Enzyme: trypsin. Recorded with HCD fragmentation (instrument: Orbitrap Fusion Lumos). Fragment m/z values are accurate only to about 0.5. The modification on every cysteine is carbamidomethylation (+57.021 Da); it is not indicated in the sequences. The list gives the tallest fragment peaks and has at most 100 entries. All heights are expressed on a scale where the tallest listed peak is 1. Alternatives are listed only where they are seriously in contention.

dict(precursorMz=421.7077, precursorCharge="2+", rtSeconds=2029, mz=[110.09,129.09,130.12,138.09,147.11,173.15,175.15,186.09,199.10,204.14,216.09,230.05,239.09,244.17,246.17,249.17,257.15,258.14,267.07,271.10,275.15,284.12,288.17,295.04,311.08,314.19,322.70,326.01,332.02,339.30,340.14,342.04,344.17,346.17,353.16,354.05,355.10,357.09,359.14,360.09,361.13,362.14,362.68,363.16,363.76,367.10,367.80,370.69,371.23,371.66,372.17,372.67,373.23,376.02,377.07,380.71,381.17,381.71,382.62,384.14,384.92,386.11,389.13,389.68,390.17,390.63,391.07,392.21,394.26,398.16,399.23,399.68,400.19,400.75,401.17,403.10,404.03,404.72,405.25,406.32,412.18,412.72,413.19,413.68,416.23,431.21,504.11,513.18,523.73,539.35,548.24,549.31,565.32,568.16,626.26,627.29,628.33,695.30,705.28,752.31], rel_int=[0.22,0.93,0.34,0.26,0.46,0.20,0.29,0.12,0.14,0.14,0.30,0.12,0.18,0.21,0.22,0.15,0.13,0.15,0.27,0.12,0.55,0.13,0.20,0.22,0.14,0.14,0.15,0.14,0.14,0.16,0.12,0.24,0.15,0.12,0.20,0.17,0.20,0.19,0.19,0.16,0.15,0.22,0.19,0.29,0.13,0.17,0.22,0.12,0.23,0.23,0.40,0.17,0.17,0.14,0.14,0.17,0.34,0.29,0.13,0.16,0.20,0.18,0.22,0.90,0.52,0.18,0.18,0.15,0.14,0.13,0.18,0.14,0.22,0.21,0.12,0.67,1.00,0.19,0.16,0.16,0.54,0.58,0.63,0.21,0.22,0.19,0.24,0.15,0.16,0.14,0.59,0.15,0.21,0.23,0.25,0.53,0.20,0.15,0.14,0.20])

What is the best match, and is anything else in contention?
M(+15.99)FSADKK
Chance of being right: 0.99

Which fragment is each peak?
147.11 = y1, 275.15 = y2, 390.17 = y3, 548.24 = y5, 695.30 = y6, 295.04 = b2, 568.16 = b5, 129.09 = y1-H2O, 257.15 = y2-H2O, 258.14 = y2-NH3, 267.07 = a2, 412.72 = prec-H2O^2, 549.31 = y5 iso1

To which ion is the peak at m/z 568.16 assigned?
The peak at m/z 568.16 is b5: the first 5 residues (MFSAD), charge 1+.

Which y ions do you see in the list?
y1, y2, y3, y5 and y6.

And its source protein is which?
1-phosphatidylinositol 4,5-bisphosphate phosphodiesterase beta-3 (Plcb3, P51432), residues 178 to 184.